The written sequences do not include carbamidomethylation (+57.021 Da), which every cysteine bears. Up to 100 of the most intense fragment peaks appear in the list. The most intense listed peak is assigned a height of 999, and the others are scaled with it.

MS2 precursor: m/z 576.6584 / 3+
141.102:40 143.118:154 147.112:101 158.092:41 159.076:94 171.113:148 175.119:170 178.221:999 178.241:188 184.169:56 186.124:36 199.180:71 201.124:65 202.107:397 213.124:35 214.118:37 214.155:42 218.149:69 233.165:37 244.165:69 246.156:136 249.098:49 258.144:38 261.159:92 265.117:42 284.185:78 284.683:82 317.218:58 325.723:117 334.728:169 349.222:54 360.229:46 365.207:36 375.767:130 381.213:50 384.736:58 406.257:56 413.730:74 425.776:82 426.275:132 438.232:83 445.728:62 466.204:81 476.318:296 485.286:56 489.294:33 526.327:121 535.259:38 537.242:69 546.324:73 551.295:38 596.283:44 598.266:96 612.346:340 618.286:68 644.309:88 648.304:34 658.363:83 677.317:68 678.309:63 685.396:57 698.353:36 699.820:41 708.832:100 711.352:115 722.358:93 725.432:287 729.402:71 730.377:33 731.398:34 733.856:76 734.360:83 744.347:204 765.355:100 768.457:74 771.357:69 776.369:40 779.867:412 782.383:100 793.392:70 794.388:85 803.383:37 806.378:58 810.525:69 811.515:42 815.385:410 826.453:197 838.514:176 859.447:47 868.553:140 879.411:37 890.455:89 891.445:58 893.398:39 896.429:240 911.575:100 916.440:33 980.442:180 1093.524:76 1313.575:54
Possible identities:
1. LLRNDILPAM(ox)ASNRK (probable, 90%)
PTMs: oxidation on M10 | Molecular formula: C73H130N24O22S | Precursor mass error: +1.2 ppm | Order not fixed by the main ion series: L1-D5, M10-R14
Assignments: 147.112 is y1 | 199.180 is a2 | 413.730 is y8-64(2+) | 445.728 is y8(2+) | 612.346 is b5 | 658.363 is y6-64 | 722.358 is y6 | 725.432 is b6 | 729.402 is y7-64 | 776.369 is y7-17 | 793.392 is y7 | 826.453 is y8-64 | 838.514 is b7 | 890.455 is y8

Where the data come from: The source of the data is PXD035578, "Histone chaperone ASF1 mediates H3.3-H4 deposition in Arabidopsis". Biological source: Arabidopsis thaliana. The study asks whether the Arabidopsis histone chaperone ASF1 works with the HIRA (H3.3) or CAF-1 (H3.1) deposition pathway. Immunoprecipitation-mass spectrometry of tagged ASF1A and ASF1B from inflorescences identified interacting proteins, alongside genetic, chromatin and transcriptomic analyses of asf1 mutants. Sample details: strain: Col-0; method: IP-MS, 140 min gradient, Orbitrap. The protease used was trypsin. Fragmentation: HCD.